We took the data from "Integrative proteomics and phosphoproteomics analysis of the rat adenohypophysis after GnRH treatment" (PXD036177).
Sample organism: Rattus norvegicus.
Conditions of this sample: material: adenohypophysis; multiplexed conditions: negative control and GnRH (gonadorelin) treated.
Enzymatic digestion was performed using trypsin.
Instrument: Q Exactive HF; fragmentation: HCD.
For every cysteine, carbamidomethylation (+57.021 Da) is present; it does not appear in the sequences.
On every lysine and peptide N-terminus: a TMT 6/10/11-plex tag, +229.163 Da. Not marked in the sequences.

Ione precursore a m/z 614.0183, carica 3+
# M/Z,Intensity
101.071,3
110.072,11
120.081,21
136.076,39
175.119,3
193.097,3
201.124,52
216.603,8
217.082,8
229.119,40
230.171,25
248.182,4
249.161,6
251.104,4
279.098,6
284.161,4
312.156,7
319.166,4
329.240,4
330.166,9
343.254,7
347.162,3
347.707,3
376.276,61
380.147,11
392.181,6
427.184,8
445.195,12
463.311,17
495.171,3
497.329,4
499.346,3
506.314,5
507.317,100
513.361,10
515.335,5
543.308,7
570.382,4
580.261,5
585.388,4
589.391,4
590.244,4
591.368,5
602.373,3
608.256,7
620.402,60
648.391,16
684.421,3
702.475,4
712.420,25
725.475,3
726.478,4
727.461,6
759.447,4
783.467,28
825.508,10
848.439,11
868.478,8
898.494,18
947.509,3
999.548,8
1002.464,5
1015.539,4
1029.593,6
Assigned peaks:
376.276 → y1
463.311 → y2
591.368 → y3
648.391 → y4
868.478 → y6
1015.539 → y7
343.254 → b1
497.329 → b3
712.420 → b5
825.508 → b6
1029.593 → b8
684.421 → a5
101.071 → imm(Q)
120.081 → imm(F)
136.076 → imm(Y)
230.171 → whole tag
Shortlist:
1. LPGSQIFGYGQSK, probability 99%
Elemental formula: C79[13C]8H136N18[15N]2O23
Monoisotopic mass: 1839.0296 Da
Error: +1.9 ppm
Matched intensity: 32%
Neutral mass: 1839.033 Da